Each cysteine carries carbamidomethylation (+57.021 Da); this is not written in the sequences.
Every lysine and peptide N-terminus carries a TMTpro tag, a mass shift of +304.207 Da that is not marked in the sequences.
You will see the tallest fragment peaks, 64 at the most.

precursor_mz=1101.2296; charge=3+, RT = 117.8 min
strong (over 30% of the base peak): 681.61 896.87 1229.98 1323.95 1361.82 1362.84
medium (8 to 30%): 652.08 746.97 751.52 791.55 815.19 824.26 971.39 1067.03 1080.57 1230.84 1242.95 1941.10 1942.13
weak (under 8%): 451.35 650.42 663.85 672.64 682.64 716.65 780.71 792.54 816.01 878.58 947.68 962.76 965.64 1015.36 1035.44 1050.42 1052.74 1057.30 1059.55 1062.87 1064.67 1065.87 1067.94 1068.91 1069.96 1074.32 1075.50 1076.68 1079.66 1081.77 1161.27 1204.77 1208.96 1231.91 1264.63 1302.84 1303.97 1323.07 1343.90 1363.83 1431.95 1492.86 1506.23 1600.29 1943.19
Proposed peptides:
1. TLMTPVQNLEQSYMPPDSSSPENK - 0.99
Chemical formula: C130[13C]14H231N31[15N]4O48S2
Monoisotopic mass: 3300.6503 Da
Matched intensity: 61%
Source protein: Interleukin-1 receptor-associated kinase 4 (IRAK4, Q9NWZ3)
Precursor neutral mass: 3300.667 Da
Labelled peaks: 681.61 [y10++], 1361.82 [y10+], 1362.84 [y10+ 13C], 896.87 [b13-H2O++], 815.19 [b12-H2O++], 1942.13 [b14+ 13C], 1941.10 [b14+], 824.26 [b12++], 791.55 [y4+], 746.97 [y11++], 751.52 [b4+], 971.39 [b14++], 652.08 [b9++], 1057.30 [y16++], 878.58 [y5+], 1052.74 [y7+], 1264.63 [y9+], 1075.50 [b7+], 1431.95 [b10+], 965.64 [y6+], 1492.86 [y11+], 1343.90 [y10-H2O+], 650.42 [b3+], 1302.84 [b9+], 792.54 [y4+ 13C], 1303.97 [b9+ 13C], 1076.68 [b7+ 13C], 451.35 [y1+]

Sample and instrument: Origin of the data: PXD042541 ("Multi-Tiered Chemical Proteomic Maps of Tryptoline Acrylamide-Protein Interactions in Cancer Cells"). Source organism: Homo sapiens. Sample conditions: strain: Ramos; material: cells. Proteolysis was carried out with trypsin. Frag. method: CID. Expect fragment mass errors of up to 0.5 m/z.